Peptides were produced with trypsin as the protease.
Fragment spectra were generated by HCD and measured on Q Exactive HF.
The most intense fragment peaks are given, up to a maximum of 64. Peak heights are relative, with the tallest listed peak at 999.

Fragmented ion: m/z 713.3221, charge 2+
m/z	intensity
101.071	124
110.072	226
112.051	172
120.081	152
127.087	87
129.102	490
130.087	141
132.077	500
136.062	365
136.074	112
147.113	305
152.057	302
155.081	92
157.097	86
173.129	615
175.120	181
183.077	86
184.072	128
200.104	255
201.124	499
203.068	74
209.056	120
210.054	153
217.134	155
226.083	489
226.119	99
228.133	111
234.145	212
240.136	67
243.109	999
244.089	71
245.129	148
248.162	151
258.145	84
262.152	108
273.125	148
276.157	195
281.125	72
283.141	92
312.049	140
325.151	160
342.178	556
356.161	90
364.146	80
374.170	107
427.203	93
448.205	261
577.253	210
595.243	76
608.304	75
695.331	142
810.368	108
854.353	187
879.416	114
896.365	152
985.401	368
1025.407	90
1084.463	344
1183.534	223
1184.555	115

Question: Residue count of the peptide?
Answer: A total of 12 residues.

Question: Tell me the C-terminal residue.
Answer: Lysine, symbol K.

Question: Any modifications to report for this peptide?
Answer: The answer is no.

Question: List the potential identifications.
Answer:
1. NQVVMNYEGDEK - very strong, 99%

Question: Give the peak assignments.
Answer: {"immonium Q": 101.071, "y1-H2O": 129.102, "y1-NH3": 130.087, "immonium Y": 136.074, "y1": 147.113, "b2-NH3": 226.083, "b2": 243.109, "y2-H2O": 258.145, "y2": 276.157, "b3-NH3": 325.151, "b3": 342.178, "y4": 448.205, "y5": 577.253, "y7": 854.353, "y8": 985.401, "y9": 1084.463, "y10": 1183.534}

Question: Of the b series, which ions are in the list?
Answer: b2 and b3.

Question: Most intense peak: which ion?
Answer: m/z 243.109 is assigned as b2, that is, the first 2 residues (NQ), charge 1+.

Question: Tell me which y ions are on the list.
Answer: y1, y2, y4, y5, y7, y8, y9 and y10.